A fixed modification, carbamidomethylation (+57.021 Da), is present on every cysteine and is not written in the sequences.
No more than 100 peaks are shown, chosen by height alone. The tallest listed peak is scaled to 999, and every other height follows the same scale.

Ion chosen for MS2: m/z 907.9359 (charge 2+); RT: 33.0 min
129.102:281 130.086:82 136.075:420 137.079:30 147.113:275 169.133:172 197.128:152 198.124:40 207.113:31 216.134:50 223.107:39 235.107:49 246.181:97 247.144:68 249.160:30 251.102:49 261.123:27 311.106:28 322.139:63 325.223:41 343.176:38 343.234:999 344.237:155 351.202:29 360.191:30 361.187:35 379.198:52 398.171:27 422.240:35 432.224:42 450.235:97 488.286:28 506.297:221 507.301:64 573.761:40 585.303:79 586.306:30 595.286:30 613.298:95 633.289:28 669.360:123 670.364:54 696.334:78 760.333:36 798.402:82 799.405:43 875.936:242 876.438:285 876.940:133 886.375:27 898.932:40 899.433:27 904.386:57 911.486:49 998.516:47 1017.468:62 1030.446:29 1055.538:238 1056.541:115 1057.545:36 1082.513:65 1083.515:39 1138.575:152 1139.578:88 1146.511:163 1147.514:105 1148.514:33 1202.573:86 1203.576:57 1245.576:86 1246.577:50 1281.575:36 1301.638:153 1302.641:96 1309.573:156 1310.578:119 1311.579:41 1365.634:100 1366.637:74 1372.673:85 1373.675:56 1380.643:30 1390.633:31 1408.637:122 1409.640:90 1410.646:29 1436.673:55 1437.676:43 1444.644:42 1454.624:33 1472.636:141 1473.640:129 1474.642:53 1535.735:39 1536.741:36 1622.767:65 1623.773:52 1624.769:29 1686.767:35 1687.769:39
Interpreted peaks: 147.11 = y1 +K | 246.18 = y2 +V | 343.23 = y3 +P | 506.30 = y4 +Y | 669.36 = y5 +Y | 798.40 = y6 +E | 911.49 = y7 +I | 998.52 = y8 +S | 1055.54 = y9 +G | 1202.57 = y10 +M(ox) | 1365.63 = y11 +Y | 1436.67 = y12 +A | 1686.77 = y14 +SY | 216.13 = b2 +KS | 379.20 = b3 +Y | 450.24 = b4 +A | 613.30 = b5 +Y | 760.33 = b6 +M(ox) | 904.39 = b8 +GS | 1017.47 = b9 +I | 1146.51 = b10 +E | 573.76 = b10++ | 1309.57 = b11 +Y | 1472.64 = b12 +Y | 129.10 = y1-H2O | 130.09 = y1-NH3 | 325.22 = y3-H2O | 488.29 = y4-H2O | 1138.58 = y10-CH4SO | 1301.64 = y11-CH4SO | 1372.67 = y12-CH4SO | 1535.74 = y13-CH4SO | 1622.77 = y14-CH4SO | 198.12 = b2-H2O | 361.19 = b3-H2O | 432.22 = b4-H2O | 595.29 = b5-H2O | 696.33 = b6-CH4SO | 886.38 = b8-H2O | 1082.51 = b10-CH4SO | 1245.58 = b11-CH4SO | 1408.64 = b12-CH4SO | 1454.62 = b12-H2O | 351.20 = a3 | 422.24 = a4 | 585.30 = a5 | 1281.58 = a11 | 1444.64 = a12 | 875.94 = precursor-CH4SO++ | 898.93 = precursor-H2O++ | 169.13 = internal PV-CO | 197.13 = internal PV | 207.11 = internal YA-CO | 223.11 = internal SY-CO | 235.11 = internal YA | 251.10 = internal SY | 261.12 = internal YP | 311.11 = internal YM(ox) | 322.14 = internal SYA | 360.19 = internal YPV | 398.17 = internal YAY | 136.08 = Imm-Y | 137.08 = Imm-Y isotope | 344.24 = y3 isotope | 507.30 = y4 isotope | 586.31 = a5 isotope | 670.36 = y5 isotope | 799.41 = y6 isotope | 876.44 = precursor-CH4SO++ isotope | 876.94 = precursor-CH4SO++ 2nd isotope | 899.43 = precursor-H2O++ isotope | 1056.54 = y9 isotope | 1057.55 = y9 2nd isotope | 1083.52 = b10-CH4SO isotope | 1139.58 = y10-CH4SO isotope | 1147.51 = b10 isotope | 1148.51 = b10 2nd isotope | 1203.58 = y10 isotope | 1246.58 = b11-CH4SO isotope | 1302.64 = y11-CH4SO isotope | 1310.58 = b11 isotope | 1311.58 = b11 2nd isotope | 1366.64 = y11 isotope | 1373.68 = y12-CH4SO isotope | 1409.64 = b12-CH4SO isotope | 1410.65 = b12-CH4SO 2nd isotope | 1437.68 = y12 isotope | 1473.64 = b12 isotope | 1474.64 = b12 2nd isotope | 1536.74 = y13-CH4SO isotope | 1623.77 = y14-CH4SO isotope | 1624.77 = y14-CH4SO 2nd isotope | 1687.77 = y14 isotope
Suggested sequence: KSYAYM(ox)GSIEYYPVK - 99%
Formula: C85H123N17O25S
Explained intensity: 97%
Backbone bonds with an ion: 14 of 14
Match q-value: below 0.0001
Measured neutral mass: 1813.857 Da

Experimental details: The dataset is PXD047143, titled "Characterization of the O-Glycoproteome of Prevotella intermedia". Origin (species): Prevotella intermedia ATCC 25611 = DSM 20706. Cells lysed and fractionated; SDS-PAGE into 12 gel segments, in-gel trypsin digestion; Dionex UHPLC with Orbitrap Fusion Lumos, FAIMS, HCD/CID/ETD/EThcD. The sample: strain: ATCC 25611. The peptides result from digestion with trypsin. Data were collected on Orbitrap Fusion Lumos.